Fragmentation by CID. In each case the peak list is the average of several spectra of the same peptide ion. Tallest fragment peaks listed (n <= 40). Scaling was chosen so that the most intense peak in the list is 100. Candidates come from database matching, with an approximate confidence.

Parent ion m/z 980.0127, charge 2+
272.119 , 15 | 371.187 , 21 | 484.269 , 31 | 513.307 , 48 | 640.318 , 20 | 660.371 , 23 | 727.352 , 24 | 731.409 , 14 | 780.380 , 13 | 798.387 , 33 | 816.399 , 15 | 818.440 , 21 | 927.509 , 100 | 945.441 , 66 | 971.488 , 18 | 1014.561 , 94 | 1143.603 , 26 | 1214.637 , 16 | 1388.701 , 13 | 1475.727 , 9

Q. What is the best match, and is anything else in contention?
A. AAEVLSSSAEPVSAFPAAVR
Match probability: 0.99

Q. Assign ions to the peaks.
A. 272.119 is b3, 371.187 is b4, 484.269 is b5, 513.307 is y5, 640.318 is b7-H2O, 660.371 is y6, 727.352 is b8-H2O, 731.409 is y7, 798.387 is b9-H2O, 816.399 is b9, 818.440 is y8, 945.441 is b10, 971.488 is precursor-NH3 2+, 1014.561 is y10, 1143.603 is y11, 1214.637 is y12, 1388.701 is y14, 1475.727 is y15

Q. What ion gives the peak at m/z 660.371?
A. The peak at m/z 660.371 comes from y6, that is, the last 6 residues (FPAAVR), charge 1+.

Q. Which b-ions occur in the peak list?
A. b3, b4, b5, b9 and b10.